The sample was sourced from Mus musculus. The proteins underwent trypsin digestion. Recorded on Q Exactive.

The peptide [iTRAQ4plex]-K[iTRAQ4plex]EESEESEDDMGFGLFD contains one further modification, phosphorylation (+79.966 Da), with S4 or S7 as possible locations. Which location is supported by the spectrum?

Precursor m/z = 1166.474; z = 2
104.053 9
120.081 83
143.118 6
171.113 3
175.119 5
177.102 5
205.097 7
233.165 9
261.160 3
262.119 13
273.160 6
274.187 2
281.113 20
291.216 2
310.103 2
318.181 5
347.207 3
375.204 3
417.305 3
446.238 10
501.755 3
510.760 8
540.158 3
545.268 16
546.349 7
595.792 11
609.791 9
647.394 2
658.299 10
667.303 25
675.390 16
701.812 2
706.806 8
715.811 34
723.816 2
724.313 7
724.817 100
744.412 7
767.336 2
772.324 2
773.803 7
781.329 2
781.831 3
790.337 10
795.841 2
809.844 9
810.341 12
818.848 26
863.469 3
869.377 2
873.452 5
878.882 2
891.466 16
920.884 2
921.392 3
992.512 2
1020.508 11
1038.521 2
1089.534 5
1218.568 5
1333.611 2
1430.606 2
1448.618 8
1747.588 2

Take b5 at 891.466 and b6 at 1020.508: this evidence fits S7 and not S4. The peptide is [iTRAQ4plex]-K[iTRAQ4plex]EESEES[Phospho]EDDMGFGLFD, with the modification on S7.

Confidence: very strong
Peak labels:
- 104.053: Imm-M
- 120.081: Imm-F
- 143.118: int. GL-28
- 171.113: int. GL
- 177.102: int. GF-28
- 205.097: int. GF
- 233.165: int. LF-28
- 261.160: int. LF
- 262.119: int. GFG
- 281.113: y2
- 318.181: int. FGL
- 375.204: int. GFGL
- 417.305: b1
- 546.349: b2
- 609.791: b8-98(2+)
- 647.394: a3
- 667.303: b9-98(2+)
- 675.390: b3
- 724.817: b10-98(2+)
- 744.412: b4-18
- 773.803: b10(2+)
- 790.337: b11-98(2+)
- 818.848: b12-98(2+)
- 863.469: a5
- 873.452: b5-18
- 891.466: b5
- 920.884: b14-98(2+)
- 921.392: b14-98(2+)+i
- 992.512: a6
- 1020.508: b6
- 1089.534: b7-98
- 1218.568: b8-98
- 1333.611: b9-98
- 1448.618: b10-98